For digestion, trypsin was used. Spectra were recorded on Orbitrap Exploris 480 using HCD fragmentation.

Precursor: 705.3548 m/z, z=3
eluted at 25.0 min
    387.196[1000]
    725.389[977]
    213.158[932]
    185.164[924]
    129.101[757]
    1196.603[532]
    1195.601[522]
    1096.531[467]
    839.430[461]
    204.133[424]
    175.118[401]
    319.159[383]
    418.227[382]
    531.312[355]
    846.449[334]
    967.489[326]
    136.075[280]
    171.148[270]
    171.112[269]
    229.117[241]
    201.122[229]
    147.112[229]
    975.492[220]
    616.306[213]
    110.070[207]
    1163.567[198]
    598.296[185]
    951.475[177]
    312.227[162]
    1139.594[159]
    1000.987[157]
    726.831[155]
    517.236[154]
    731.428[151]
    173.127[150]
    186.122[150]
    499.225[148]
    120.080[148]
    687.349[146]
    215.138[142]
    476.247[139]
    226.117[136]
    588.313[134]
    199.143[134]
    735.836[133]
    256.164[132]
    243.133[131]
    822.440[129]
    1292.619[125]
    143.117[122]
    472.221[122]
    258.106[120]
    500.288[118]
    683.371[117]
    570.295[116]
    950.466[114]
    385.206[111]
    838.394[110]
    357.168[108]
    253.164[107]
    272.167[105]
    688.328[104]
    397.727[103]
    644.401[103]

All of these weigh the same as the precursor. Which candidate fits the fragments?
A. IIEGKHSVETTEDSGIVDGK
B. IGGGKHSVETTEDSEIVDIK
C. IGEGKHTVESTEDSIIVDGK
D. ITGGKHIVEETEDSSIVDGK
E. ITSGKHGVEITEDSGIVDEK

C, i.e. IGEGKHTVESTEDSIIVDGK.

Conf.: 0.99
Explained peaks: imm H (110.070), y1-18 (129.101), a2 (143.117), y1 (147.112), b2 (171.112), y2-18 (186.122), y2 (204.133), y3 (319.159), int IVDG (385.206), y4 (418.227), b9^2 (476.247), y5 (531.312), y6 (644.401), y13-18^2 (687.349), b14-18^2 (726.831), y7 (731.428), b14^2 (735.836), b8 (822.440), y8 (846.449), b9 (951.475), y9 (975.492), y19^2 (1000.987), y11 (1163.567), y12 (1292.619)